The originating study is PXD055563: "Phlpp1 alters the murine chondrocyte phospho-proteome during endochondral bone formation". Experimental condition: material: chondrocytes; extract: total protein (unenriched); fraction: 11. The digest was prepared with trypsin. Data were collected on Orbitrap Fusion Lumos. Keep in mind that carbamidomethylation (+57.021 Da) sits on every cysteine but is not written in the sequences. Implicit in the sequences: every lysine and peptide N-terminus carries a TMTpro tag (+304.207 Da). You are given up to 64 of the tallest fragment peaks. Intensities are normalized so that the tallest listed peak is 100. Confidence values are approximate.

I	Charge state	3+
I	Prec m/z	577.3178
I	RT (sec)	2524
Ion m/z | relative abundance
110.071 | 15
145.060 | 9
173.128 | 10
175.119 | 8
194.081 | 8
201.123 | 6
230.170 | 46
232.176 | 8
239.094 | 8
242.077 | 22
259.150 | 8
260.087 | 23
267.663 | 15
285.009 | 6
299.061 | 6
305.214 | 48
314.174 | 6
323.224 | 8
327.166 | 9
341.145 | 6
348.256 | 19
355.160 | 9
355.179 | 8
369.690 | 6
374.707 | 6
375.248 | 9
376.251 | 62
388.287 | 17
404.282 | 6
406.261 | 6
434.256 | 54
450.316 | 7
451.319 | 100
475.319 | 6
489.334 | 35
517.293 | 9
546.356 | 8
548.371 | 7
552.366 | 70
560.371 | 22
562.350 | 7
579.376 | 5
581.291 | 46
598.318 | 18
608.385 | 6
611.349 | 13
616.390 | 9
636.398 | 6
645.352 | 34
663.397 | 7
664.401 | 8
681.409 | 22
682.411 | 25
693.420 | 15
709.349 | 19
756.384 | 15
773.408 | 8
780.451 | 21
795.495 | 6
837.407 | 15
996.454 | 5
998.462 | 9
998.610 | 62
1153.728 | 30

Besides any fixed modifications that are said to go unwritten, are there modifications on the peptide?
Yes. What should be reported: oxidation on M2.

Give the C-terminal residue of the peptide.
That is lysine (K).

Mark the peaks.
y1 451.32, b1 434.26, tag ion 305.21, b2 581.29, b3-64 645.35, y5 780.45, b3 709.35, b4 837.41, y4 693.42, b2-64 517.29, b4-64 773.41, y2-17 562.35, y3 636.40, a1 406.26, y2 579.38

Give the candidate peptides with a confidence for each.
EM[+15.9949]QQLSGGQK
Conf.: high
Alternatives: nothing close

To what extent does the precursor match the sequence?
Theory gives m/z 577.3181; the error is then -0.6 ppm.